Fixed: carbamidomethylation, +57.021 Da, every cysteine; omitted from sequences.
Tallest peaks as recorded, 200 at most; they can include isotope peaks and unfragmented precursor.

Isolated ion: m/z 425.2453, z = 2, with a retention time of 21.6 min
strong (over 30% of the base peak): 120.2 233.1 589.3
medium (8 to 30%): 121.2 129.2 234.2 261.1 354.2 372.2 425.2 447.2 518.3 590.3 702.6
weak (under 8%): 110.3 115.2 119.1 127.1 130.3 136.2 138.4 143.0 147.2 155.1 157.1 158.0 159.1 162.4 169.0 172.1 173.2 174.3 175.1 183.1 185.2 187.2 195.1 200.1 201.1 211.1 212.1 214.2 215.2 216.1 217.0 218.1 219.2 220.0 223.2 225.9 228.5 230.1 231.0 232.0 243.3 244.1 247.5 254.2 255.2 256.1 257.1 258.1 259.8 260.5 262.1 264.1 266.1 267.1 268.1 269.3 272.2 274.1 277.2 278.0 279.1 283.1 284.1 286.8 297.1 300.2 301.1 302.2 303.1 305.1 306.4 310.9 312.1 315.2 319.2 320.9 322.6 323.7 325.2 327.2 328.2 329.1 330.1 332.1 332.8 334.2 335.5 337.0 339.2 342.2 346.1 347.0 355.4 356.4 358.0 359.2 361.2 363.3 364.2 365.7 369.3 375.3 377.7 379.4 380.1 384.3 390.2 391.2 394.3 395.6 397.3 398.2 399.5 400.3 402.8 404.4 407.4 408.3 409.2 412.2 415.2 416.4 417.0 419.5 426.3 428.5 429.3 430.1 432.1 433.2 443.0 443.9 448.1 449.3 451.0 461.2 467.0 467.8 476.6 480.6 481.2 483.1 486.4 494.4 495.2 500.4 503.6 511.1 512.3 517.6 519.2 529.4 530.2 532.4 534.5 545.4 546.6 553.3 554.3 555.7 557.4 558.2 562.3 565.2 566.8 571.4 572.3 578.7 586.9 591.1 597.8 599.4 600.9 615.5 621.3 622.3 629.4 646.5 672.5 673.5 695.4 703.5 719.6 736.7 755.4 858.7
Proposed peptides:
- FLAATQAK (confidence 99%)
Chemical formula: C39H64N10O11
Mass error: +0.5 ppm
Explained intensity: 40%
Bond coverage: 6 of 7
Marked peaks:
a2: 233.1
y6: 589.3
b2: 261.1
y4: 447.2
y6 iso1: 590.3
y5: 518.3
y1-H2O: 129.2
y2: 218.1
y6-H2O: 571.4
y3: 346.1
y2-H2O: 200.1
y1: 147.2
y3-H2O: 328.2
y4 iso1: 448.1
y5-H2O: 500.4
y5 iso1: 519.2

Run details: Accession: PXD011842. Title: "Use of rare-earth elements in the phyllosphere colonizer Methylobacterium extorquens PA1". The sample originates from Methylorubrum extorquens PA1. Conditions of this sample: strain: PA1; material: bacterial cells. The peptides come from proteins digested with trypsin. The instrument in this experiment was Orbitrap Fusion; ions were fragmented by HCD. Fragments were measured at unit resolution, so match them within 0.5 m/z.